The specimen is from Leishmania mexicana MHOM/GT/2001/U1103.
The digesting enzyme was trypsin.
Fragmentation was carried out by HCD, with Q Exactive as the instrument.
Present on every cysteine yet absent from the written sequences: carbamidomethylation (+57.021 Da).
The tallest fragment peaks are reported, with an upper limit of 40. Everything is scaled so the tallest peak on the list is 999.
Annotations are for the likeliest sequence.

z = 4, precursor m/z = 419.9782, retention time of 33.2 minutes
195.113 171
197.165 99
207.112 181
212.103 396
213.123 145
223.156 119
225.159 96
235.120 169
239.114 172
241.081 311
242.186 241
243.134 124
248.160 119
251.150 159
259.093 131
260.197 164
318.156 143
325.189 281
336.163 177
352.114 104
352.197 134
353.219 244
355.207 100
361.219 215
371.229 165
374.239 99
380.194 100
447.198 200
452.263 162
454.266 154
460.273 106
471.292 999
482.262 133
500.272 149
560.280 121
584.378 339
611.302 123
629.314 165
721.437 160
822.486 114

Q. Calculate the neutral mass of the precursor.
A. Taking the proton mass 1.00728 off the m/z and then multiplying by 4 gives 1675.884 Da.

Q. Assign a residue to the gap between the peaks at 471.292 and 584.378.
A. It works out to 113.086, which fits leucine or isoleucine (L/I) (residue mass 113.084).

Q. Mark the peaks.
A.
  260.20 y2 +IK
  374.24 y3 +N
  471.29 y4 +P
  584.38 y5 +L
  721.44 y6 +H
  361.22 y6++
  822.49 y7 +T
  460.27 y8++ +P
  242.19 b2 +KL
  371.23 b3 +E
  500.27 b4 +E
  629.31 b5 +E
  454.27 y4-NH3
  225.16 b2-NH3
  353.22 b3-H2O
  482.26 b4-H2O
  611.30 b5-H2O
  212.10 int. PN
  223.16 int. HL-CO
  239.11 int. TH
  241.08 int. EE-H2O
  243.13 int. LE
  251.15 int. HL
  259.09 int. EE
  325.19 int. LPN
  352.20 int. THL

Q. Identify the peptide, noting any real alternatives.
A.
- KLEEEEPTHLPNIK (very high)

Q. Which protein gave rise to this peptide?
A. Uncharacterized protein (LMXM_08_29_2560, E9ALG8), residues 230 to 243.

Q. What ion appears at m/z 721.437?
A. The peak at m/z 721.437 is y6: the last 6 residues (HLPNIK), charge 1+.

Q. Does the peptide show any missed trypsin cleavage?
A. The missed-cleavage count is 1, with no cut after K1.